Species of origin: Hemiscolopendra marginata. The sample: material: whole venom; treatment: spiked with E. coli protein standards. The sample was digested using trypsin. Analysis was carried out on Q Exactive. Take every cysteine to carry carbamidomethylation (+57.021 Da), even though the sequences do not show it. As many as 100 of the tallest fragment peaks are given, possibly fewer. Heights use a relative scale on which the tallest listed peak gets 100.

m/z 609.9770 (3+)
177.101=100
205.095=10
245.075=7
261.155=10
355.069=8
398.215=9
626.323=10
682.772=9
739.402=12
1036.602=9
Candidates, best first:
* GFDENTQALILDLHNK [fairly confident]
Modified residues: none
Chemical formula: C80H126N22O27
Calculated mass: 1826.9163 Da
Precursor error: -3.9 ppm
Share of listed intensity explained: 91%
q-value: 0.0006
Protein match: Cysteine-rich venom protein (A0A646QGS6)
Location: 30-45
Ion assignments:
177.101  a2
205.095  b2
245.075  internal-DE
261.155  y2
398.215  y3
626.323  y5
739.402  y6
1036.602  y9